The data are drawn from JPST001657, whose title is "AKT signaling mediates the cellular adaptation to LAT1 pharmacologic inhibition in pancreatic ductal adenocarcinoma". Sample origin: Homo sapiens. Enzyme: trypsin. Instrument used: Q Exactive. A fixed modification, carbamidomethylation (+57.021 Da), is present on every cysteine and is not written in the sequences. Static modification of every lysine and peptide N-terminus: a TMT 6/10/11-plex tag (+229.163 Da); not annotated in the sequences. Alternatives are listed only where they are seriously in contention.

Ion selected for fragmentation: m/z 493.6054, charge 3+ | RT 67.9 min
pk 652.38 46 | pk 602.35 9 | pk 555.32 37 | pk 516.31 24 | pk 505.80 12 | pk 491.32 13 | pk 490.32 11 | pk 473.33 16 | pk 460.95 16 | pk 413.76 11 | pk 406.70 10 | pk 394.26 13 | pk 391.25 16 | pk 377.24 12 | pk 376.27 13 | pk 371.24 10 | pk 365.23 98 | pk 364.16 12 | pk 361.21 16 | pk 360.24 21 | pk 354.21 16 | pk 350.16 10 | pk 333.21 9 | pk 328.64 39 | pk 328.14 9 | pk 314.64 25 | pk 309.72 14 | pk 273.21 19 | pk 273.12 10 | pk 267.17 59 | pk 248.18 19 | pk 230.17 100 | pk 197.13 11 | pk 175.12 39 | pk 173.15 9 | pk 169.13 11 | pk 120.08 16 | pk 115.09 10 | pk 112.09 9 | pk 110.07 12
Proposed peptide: FRLT[+79.9663]PPSPVR
Confidence: secure, 99%
Lower-ranked matches: none close
Calculated mass: 1477.8009 Da
Mass error: -4.4 ppm
Intensity explained: 61%
Taxon: Homo sapiens
Residues the ladder does not order: L3-T4, P6-S7, P8-V9
Matched peaks: imm(R-NH3) 112.09; imm(F) 120.08; PV-CO internal 169.13; y1 175.12; PV internal 197.13; cleaved tag 230.17; b2++ 267.17; y3-NH3 354.21; b4-H3PO4++ 365.23; y3 371.24; b1 377.24; b5-H3PO4++ 413.76; p-H3PO4+++ 460.95; b7-H3PO4++ 505.80; b2-NH3 516.31; y5 555.32; y6 652.38